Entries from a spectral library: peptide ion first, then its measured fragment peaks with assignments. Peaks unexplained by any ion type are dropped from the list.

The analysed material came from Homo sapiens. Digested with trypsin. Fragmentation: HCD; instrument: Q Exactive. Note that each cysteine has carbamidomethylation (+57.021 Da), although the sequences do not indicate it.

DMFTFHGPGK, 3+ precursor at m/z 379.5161
84.082;262 <imm(K-NH3)>
88.040;220 <a1>
104.054;162 <imm(M)>
110.073;271 <imm(H)>
120.082;999 <imm(F)>
129.104;481 <y1-H2O>
130.087;161 <y1-NH3>
147.114;381 <y1>
187.110;565 <y2-NH3>
204.137;42 <y2>
219.083;486 <a2>
229.070;36 <b2-H2O>
247.078;49 <b2>
301.190;88 <y3>
321.671;84 <y6++>
358.212;276 <y4>
372.201;150 <y7++>
386.185;41 <int(TFH)>
445.734;121 <y8++>
495.272;160 <y5>
642.343;162 <y6>
743.395;135 <y7>
How sure: 0.99